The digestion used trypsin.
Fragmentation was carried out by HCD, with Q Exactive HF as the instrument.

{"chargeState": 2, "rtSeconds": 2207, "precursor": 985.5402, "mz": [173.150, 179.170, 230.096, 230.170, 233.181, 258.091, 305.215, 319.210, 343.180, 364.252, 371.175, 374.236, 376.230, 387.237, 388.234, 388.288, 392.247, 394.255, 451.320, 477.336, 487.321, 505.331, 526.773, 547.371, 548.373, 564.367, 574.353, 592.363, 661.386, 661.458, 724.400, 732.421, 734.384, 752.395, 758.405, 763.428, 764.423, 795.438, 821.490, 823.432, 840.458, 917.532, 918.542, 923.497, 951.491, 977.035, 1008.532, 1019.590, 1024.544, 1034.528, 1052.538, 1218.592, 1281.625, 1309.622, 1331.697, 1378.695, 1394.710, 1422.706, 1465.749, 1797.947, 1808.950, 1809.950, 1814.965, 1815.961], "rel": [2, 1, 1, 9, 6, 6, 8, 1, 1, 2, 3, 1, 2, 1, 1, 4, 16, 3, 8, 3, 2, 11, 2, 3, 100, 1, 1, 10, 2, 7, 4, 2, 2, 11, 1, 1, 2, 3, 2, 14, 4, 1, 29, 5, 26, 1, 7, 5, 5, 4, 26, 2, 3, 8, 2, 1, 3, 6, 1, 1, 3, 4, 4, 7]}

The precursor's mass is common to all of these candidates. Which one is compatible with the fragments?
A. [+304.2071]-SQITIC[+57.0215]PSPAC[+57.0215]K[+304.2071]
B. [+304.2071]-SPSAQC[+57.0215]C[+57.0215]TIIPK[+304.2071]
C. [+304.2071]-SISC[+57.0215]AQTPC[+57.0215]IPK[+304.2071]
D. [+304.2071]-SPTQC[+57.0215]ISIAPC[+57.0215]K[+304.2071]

C.

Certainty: 99%
Ions assigned:
PC[+57.0215]-CO internal: 230.096
PC[+57.0215] internal: 258.091
intact tag: 305.215
a1: 364.252
PC[+57.0215]I internal: 371.175
b1: 392.247
y1: 451.320
a2: 477.336
b2-H2O: 487.321
b2: 505.331
y2: 548.373
a3: 564.367
b3-H2O: 574.353
b3: 592.363
y3: 661.458
a4: 724.400
b4-H2O: 734.384
b4: 752.395
a5: 795.438
y4: 821.490
b5: 823.432
y5: 918.542
a6: 923.497
b6: 951.491
prec-NH3(2+): 977.035
y6: 1019.590
a7: 1024.544
b7-H2O: 1034.528
b7: 1052.538
a9: 1281.625
b9: 1309.622
a10: 1394.710
b10: 1422.706
y10: 1465.749